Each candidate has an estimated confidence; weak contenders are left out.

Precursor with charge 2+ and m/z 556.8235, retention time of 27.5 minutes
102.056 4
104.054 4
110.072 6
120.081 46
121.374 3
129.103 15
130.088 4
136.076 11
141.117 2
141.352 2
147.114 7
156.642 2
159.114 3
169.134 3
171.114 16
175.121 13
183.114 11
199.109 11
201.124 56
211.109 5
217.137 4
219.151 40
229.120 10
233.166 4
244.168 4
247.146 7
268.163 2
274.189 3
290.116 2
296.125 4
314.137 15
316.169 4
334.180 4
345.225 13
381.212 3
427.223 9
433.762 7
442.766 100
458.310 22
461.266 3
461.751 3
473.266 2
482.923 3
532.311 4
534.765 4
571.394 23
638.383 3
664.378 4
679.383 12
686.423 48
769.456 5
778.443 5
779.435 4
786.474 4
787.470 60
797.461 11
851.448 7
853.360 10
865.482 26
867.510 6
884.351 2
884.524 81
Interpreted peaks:
ion	m/z
y1	175.121
y2	274.189
y3	345.225
y4	458.310
y5	571.394
y6	686.423
y7	787.470
y8	884.524
y8++	442.766
b2	229.120
b4	427.223
y7-H2O	769.456
y8-H2O++	433.762
b2-H2O	211.109
a1	102.056
a2	201.124
int(AV)	171.114
int(PT)	199.109
int(PTD-H2O)	296.125
int(PTD)	314.137
Top candidate: EVPTDLLAVR - 0.99
PTMs: none | Precursor mass error: +7.8 ppm | Explained intensity: 62% | Bonds covered: 8 of 9 | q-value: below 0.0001 | Observed mass: 1111.632 Da | Residues whose order the peaks leave open: E1-V2
Further peaks fit a co-eluting peptide: FVSVFANSLK, 2+, precursor 556.32. Ions: y1 147.114, b2 247.146, b3 334.180, y5 532.311, y6 679.383, y7 778.443, y8 865.482

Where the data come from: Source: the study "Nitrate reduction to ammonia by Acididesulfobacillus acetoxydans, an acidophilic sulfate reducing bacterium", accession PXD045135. Sample: Acididesulfobacillus acetoxydans. The sample: strain: DSM 29876; material: cells; medium: anoxic basal medium with glycerol and yeast extract; time: mid-exponential phase; treatment: nitrate as electron acceptor (20 mM nitrate). Proteins were cut into peptides with trypsin. Instrument: Orbitrap Exploris 480, HCD.